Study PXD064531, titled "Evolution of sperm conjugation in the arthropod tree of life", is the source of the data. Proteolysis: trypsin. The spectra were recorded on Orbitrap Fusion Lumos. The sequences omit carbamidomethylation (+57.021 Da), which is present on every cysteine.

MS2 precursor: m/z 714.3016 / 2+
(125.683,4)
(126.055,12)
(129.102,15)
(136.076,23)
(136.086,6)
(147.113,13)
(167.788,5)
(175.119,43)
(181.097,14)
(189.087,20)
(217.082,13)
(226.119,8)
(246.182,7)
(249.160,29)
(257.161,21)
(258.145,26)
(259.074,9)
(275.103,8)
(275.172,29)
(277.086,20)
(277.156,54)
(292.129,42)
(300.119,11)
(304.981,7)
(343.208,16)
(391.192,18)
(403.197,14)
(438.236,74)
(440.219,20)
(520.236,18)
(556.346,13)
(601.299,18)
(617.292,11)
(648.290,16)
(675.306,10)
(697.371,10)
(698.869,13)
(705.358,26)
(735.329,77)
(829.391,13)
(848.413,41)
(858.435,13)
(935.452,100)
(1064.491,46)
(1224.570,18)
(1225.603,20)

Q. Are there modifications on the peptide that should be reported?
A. Yes, modified as follows: oxidation on M3.

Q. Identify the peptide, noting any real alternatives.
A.
* SEM(+15.99)ESLSQETDR - 0.99

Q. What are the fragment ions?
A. 175.12 is y_1, 189.09 is a_2, 217.08 is b_2, 300.12 is b_3-CH4SO, 391.19 is y_3, 520.24 is y_4, 648.29 is y_5, 735.33 is y_6, 848.41 is y_7, 935.45 is y_8, 1064.49 is y_9